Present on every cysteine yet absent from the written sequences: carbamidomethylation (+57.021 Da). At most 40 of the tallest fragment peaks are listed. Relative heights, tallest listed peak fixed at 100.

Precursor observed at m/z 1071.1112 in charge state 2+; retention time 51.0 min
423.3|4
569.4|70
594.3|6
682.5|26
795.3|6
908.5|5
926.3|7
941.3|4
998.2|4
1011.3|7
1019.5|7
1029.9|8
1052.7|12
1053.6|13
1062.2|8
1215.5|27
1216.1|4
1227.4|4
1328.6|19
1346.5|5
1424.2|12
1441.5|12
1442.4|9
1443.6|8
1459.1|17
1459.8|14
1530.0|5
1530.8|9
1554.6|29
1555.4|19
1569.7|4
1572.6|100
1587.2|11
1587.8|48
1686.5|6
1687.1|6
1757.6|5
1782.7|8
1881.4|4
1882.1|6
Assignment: QALAAVGSDLGM[Oxidation]DTLLPLVLK (fairly high)
Mods: oxidation on M12
Elemental formula: C95H165N23O30S
Intensity explained: 77%
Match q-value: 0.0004
Species: Acetobacterium wieringae
Observed mass: 2140.208 Da
Specificity: one end was not made by the enzyme
Stretches of unproven order: Q1-A4, A5-V6, S8-D9, G11-M12, D13-T14, P17-L18, L20-K21
Interpreted peaks:
* 569.4 = y5
* 594.3 = b7-NH3
* 682.5 = y6
* 908.5 = b10-H2O
* 926.3 = b10
* 1011.3 = y9
* 1062.2 = p-H2O++
* 1215.5 = y11
* 1227.4 = b13-H2O
* 1328.6 = y12
* 1346.5 = b14
* 1441.5 = b15-H2O
* 1442.4 = b15-H2O M+1
* 1459.8 = b15
* 1530.8 = y14
* 1554.6 = b16-H2O
* 1555.4 = b16-H2O M+1
* 1569.7 = y15-H2O
* 1572.6 = b16
* 1587.8 = y15
* 1757.6 = y17
* 1782.7 = b18
* 1882.1 = b19

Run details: The study covers Acetobacterium wieringae and Anaerotignum neopropionicum DSM 3847. Conditions of this sample: strain: Acetobacterium wieringae strain JM + Anaerotignum neopropionicum DSM 3847; material: cell pellet; treatment: carbon monoxide with 20 mM acetate; medium: basal medium with 1 mM formate, 0.1 g/L yeast extract, 20 mM acetate, CO/N2/CO2 (50:30:20) headspace; time: day 15; extract: SDS lysate, in-gel trypsin digest; fraction: gel slice 2. Digestion of the proteins employed trypsin. Fragmentation: CID; instrument: LTQ Orbitrap. Expect fragment mass errors of up to 0.5 m/z.